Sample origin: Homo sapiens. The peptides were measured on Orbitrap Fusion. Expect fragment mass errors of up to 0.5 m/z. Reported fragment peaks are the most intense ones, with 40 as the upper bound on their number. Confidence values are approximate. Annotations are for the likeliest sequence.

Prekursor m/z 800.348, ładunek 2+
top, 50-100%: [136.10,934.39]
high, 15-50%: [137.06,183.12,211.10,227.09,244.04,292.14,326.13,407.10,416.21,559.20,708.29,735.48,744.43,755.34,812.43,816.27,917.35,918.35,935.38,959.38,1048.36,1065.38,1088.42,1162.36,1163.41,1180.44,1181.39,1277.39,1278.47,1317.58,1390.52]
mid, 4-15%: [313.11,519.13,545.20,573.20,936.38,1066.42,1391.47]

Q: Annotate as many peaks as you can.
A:
y3 +NFK(+8) 416.21
y4 +E 545.20
y5 +Y 708.29
y7 +PE 934.39
y8 +M 1065.38
y9 +D 1180.44
b3 +AGY 292.14
y7-17 917.35
y8-17 1048.36
immonium Y 136.10
y7-17 isotope 918.35
y7 isotope 935.38
y8 isotope 1066.42
y9 isotope 1181.39

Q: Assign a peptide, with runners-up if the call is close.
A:
1. AGYQDMPEYENFK(+8) (confidence 0.99)

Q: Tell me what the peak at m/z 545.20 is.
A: The m/z 545.20 peak is y4, meaning the last 4 residues (ENFK), charge 1+.

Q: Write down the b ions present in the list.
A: b3.